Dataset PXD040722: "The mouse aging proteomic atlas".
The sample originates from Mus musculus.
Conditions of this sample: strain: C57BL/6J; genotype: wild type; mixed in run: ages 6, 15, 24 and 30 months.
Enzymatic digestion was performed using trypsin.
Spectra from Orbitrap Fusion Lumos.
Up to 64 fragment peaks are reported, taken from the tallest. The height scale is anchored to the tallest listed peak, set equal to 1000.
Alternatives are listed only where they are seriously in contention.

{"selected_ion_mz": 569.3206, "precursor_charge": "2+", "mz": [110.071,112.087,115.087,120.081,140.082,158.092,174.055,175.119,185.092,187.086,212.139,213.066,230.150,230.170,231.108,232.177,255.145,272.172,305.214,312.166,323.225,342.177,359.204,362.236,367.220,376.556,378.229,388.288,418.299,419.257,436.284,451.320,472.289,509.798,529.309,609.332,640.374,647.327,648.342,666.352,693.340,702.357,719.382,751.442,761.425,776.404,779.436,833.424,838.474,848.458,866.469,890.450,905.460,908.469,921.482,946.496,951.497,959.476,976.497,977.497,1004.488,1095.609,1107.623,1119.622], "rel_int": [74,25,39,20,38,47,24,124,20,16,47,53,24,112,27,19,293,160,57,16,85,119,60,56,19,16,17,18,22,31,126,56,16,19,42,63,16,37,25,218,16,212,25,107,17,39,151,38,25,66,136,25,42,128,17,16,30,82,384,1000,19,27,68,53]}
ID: (+304.21)-GGW(+3.99)GISPR
Match confidence: 90%
Modified residues: a TMTpro tag on the N-terminus and oxidation to kynurenine on W3
Calculated mass: 1136.6263 Da
Matched intensity: 42%
Bond coverage: 7 of 7
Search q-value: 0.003
Order not shown by the fragments: none
Assignments: 112.087 -> immonium R-NH3 | 158.092 -> y1-NH3+ | 175.119 -> y1+ | 255.145 -> y2-NH3+ | 272.172 -> y2+ | 305.214 -> whole tag | 342.177 -> y3-NH3+ | 359.204 -> y3+ | 362.236 -> b1+ | 419.257 -> b2+ | 472.289 -> y4+ | 529.309 -> y5+ | 609.332 -> b3+ | 648.342 -> b4-H2O+ | 666.352 -> b4+ | 702.357 -> y6-NH3+ | 719.382 -> y6+ | 751.442 -> a5+ | 761.425 -> b5-H2O+ | 776.404 -> y7+ | 779.436 -> b5+ | 838.474 -> a6+ | 848.458 -> b6-H2O+ | 866.469 -> b6+